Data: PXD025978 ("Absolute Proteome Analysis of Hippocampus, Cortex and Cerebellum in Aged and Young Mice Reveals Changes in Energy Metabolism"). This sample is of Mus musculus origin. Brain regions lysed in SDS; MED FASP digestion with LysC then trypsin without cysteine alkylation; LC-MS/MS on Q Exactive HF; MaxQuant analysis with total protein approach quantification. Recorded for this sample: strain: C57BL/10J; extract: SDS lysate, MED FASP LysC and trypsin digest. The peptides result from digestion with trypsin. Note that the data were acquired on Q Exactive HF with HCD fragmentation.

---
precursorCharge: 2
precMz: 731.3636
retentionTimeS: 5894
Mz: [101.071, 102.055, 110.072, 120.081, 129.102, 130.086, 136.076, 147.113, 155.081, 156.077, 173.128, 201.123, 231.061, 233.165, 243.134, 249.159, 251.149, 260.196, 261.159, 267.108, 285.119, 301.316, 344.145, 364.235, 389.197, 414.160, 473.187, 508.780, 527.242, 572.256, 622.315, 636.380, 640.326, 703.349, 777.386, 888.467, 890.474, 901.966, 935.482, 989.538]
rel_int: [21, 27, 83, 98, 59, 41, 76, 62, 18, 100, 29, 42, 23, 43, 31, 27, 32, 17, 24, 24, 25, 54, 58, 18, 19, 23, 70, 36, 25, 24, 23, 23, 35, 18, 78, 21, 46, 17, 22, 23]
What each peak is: 156.077 = y1 +H, 285.119 = y2 +E, 414.160 = y3 +E, 527.242 = y4 +I, 640.326 = y5 +L, 777.386 = y6 +H, 389.197 = y6^2, 890.474 = y7 +I, 989.538 = y8 +V, 231.061 = b2 +DD, 344.145 = b3 +L, 473.187 = b4 +E, 572.256 = b5 +V, 935.482 = b8 +IHL, 267.108 = y2-H2O, 622.315 = y5-H2O, 243.134 = int LE, 251.149 = int IH, 364.235 = int IHL, 102.055 = imm E, 110.072 = imm H
Proposed sequence: DDLEVIHLIEEH
Est. probability: 99%
Also possible: -
Chemical formula: C64H100N16O23 | Monoisotopic mass: 1460.7147 Da | Precursor mass error: -1.4 ppm | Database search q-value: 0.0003 | Organism: Mus musculus